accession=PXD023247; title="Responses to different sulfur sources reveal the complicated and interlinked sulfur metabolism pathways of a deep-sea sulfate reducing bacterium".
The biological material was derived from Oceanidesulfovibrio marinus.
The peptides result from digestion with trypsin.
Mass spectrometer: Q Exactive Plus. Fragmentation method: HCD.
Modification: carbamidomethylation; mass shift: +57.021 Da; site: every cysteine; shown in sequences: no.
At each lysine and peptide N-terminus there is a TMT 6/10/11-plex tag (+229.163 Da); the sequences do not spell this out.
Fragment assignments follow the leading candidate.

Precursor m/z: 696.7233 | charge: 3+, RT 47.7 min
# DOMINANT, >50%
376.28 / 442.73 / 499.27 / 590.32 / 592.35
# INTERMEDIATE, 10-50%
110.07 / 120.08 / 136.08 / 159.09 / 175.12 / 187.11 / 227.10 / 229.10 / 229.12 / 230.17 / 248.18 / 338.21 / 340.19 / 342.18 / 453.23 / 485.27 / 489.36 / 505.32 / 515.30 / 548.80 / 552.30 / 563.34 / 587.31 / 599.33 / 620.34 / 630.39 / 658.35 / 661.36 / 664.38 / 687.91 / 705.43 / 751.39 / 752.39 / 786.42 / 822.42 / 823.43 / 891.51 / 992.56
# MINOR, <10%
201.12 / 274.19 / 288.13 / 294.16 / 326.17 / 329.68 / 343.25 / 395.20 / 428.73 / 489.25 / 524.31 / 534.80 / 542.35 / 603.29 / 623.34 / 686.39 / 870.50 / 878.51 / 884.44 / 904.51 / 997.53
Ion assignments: {"immonium H": 110.07, "immonium Y": 136.08, "immonium W": 159.09, "VT internal": 201.12, "PE internal": 227.10, "cleaved tag": 230.17, "TW internal": 288.13, "b3 2+": 294.16, "b4 2+": 329.68, "PEI internal": 340.19, "y1": 376.28, "b6 2+": 442.73, "b7 2+": 499.27, "y2": 505.32, "b8 2+": 548.80, "b3": 587.31, "b9-H2O 2+": 590.32, "y3": 592.35, "b9 2+": 599.33, "b4": 658.35, "y4": 705.43, "b6": 884.44, "y5": 891.51, "y6": 992.56, "b7": 997.53}
Sequences that fit:
- YGHAPEIVTWLSEK: 99%
Modified residues: only the fixed ones; Chemical formula: C92[13C]8H152N20[15N]2O26; Monoisotopic mass: 2087.1457 Da; Mass error: +1.1 ppm; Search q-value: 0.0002; Protein match: D-glycero-beta-D-manno-heptose-7-phosphate kinase (rfaE1, A0ABX6NK64); Residues: 332-345; Taxon: Oceanidesulfovibrio marinus; Order not shown by the fragments: Y1-H3, P5-E6